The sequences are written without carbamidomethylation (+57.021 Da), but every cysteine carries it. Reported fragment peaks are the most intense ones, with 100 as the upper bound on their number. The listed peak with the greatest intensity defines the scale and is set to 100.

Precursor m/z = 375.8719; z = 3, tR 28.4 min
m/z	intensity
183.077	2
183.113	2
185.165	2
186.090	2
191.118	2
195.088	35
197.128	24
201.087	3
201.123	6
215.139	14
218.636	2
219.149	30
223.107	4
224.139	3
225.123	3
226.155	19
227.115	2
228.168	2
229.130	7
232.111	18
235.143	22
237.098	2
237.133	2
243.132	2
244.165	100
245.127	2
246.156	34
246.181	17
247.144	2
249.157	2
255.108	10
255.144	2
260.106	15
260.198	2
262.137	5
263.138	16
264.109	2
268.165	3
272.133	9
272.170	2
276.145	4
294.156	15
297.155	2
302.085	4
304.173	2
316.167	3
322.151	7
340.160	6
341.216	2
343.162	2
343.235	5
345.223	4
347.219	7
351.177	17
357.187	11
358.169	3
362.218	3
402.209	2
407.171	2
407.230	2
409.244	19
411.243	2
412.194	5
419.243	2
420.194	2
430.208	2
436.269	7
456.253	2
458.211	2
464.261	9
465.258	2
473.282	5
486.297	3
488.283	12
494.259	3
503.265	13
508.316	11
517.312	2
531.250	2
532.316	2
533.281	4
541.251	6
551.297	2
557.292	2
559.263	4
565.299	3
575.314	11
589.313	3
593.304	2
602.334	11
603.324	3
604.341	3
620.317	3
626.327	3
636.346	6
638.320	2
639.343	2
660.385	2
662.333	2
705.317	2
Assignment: GHVGLSSIEAR
Confidence: 99%
Modifications: none
Error: +0.0 ppm
Share of listed intensity explained: 24%
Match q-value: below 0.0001
Protein: Cilia- and flagella-associated protein 53 (LMXM_23_1450, E9AWH7)
Species: Leishmania mexicana
Precursor neutral mass: 1124.594 Da
Fragment matches: b2 = 195.088 | y2-17 = 229.130 | y2 = 246.156 | b3 = 294.156 | b4 = 351.177 | y3-18 = 357.187 | y3-17 = 358.169 | a5 = 436.269 | b5 = 464.261 | y4 = 488.283 | b6-18 = 533.281 | b6 = 551.297 | y5 = 575.314 | b7-18 = 620.317 | b7 = 638.320
Likely interfering peptide: DRWTASYPK (3+, m/z 375.19): y2 = 244.165 | b2 = 272.133 | y3 = 407.230 | b3 = 458.211 | y4 = 494.259 | b4 = 559.263 | y5 = 565.299

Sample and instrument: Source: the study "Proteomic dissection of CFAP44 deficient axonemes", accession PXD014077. The analysed material came from Leishmania mexicana MHOM/GT/2001/U1103. Sample conditions: strain: MHOM/GT/2001/U1103 Cas9 T7; material: flagellar skeletons (axonemes) of promastigotes; genotype: parental (Cas9 T7); extract: detergent- and salt-insoluble flagellar skeleton fraction. enzyme=trypsin. Setup: Q Exactive, HCD.